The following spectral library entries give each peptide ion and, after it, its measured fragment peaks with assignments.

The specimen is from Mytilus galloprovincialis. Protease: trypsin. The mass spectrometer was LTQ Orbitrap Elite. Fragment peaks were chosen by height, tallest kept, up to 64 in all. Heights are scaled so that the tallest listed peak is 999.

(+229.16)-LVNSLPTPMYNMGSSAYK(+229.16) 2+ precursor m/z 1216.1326
136.075|38[immonium Y] 153.101|50
171.112|57[internal-PT-CO] 173.149|32
175.155|27 181.096|48[internal-PT-H2O]
186.152|39 188.158|53
199.105|52[internal-PT] 201.104|67[internal-PM-CO]
209.091|30 229.099|118[internal-PM]
230.168|999[cleaved tag] 251.245|581
253.240|627 253.252|430
255.246|380 255.259|358
257.253|497 259.260|565
259.273|491 261.267|524
278.112|28[internal-YN] 278.149|45
301.148|37[internal-VNS] 315.257|344[a1]
343.252|641[b1] 351.309|34
364.166|32 376.272|177[y1]
392.161|79[internal-PMY] 414.325|105[a2]
442.319|350[b2] 506.203|78[internal-PMYN]
528.368|93[a3] 539.335|225[y2]
556.361|625[b3] 581.390|28
610.371|121[y3] 613.385|45
615.398|450[a4] 625.382|140[b4-H2O]
643.392|810[b4] 697.401|116[y4]
711.458|38 728.480|314[a5]
738.471|72[b5-H2O] 739.455|46[b5-NH3]
756.475|385[b5] 784.431|92[y5]
841.456|209[y6] 848.532|33
910.549|42 954.573|66[b7]
972.491|109[y7] 1086.532|61[y8]
1249.587|74[y9] 1314.155|28
1429.744|27 1477.694|106[y11]
1535.710|33 1675.771|122
1676.377|33 1850.655|37
Probability correct: 0.99